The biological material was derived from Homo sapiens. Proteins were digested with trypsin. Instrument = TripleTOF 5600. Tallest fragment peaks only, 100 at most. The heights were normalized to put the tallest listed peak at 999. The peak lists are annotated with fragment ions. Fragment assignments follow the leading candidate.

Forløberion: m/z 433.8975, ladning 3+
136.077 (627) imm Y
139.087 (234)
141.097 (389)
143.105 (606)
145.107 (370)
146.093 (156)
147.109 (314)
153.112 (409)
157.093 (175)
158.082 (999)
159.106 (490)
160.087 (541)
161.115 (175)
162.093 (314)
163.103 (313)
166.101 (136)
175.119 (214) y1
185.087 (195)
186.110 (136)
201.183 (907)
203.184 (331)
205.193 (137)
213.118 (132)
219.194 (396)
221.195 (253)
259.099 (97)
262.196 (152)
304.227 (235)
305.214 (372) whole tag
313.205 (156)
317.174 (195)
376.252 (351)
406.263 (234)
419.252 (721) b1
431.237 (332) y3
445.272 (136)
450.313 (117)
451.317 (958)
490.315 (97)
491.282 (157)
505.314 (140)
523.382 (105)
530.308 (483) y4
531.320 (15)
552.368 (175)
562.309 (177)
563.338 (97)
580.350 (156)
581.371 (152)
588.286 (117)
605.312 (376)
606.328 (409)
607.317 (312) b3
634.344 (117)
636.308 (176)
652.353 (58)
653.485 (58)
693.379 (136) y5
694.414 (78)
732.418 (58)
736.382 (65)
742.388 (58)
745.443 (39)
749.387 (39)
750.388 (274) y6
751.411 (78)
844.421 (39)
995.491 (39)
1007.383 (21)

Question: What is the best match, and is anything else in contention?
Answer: (+304.21)-NMGYVQQR
P(correct): 99%

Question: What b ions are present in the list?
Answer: b1 and b3.

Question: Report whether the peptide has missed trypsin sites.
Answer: Zero.